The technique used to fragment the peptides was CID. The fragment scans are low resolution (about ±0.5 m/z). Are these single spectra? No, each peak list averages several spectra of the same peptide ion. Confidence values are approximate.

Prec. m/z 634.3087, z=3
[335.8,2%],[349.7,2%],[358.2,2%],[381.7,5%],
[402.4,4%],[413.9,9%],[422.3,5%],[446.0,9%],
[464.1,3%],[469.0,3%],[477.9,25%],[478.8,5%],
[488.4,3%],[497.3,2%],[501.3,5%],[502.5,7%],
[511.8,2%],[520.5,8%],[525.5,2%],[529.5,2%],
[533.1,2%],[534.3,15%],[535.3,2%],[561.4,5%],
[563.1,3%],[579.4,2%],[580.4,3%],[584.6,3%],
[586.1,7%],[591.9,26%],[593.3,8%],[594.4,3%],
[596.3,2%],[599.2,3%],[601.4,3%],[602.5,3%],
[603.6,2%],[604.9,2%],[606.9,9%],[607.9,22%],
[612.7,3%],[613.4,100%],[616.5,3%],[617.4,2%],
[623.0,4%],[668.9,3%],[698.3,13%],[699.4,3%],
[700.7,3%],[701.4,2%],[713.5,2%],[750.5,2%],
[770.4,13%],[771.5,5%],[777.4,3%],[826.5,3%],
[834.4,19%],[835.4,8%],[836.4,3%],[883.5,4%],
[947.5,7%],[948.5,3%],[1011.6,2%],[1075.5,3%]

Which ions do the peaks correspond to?
613.4: y5-NH3, 477.9: b8^2, 834.4: y7, 534.3: b9^2, 698.3: b6, 413.9: b7^2, 593.3: y10-H2O^2, 947.5: y8, 501.3: y4, 699.4: b6+i, 602.5: y10^2, 948.5: y8+i, 777.4: y6, 826.5: b7, 1075.5: y9, 349.7: b6^2, 750.5: b13^2

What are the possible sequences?
1. GREM(+15.99)AHQQIGM(+15.99)EVLNR: secure, 99%

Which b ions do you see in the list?
b6, b7, b8, b9 and b13.

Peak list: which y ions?
y4, y6, y7, y8, y9 and y10.